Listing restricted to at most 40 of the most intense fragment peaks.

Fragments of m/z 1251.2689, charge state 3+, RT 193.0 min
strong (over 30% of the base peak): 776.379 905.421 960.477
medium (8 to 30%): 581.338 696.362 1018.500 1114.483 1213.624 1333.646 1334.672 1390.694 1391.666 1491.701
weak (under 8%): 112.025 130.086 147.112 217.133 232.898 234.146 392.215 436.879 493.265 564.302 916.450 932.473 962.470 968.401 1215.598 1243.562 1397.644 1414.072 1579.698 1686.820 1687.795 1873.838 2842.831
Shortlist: {"(pyro)-QRTVLDTYPGVSEADAGETLSSTGPFALEPDATGTSK": "90%"}
Mods: cyclisation to pyroglutamate on the N-terminus
Formula: C161H251N41O62
Theoretical neutral mass: 3750.7748 Da
Precursor error: +2.7 ppm
Cleavages seen: 15 of 36
Protein: Protein SON (SON, P18583)
Protein positions: 1574-1610
Order not shown by the fragments: Q1-L5, T7-Y8, P9-V11, S12-A16, G17-T23, P25-A27, P30-D31, G34-T35
Ions assigned: 130.086 is y1-17; 147.112 is y1; 234.146 is y2; 392.215 is y4; 493.265 is y5; 564.302 is y6; 581.338 is b5; 696.362 is b6; 776.379 is y8; 905.421 is y9; 960.477 is b8; 1018.500 is y10; 1213.624 is b11; 1333.646 is y13; 1390.694 is y14; 1686.820 is b16

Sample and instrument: Organism of origin: Homo sapiens. Sample details: method: Q Exactive, LC-MS/MS. Proteolysis: trypsin. Spectra were acquired by HCD fragmentation.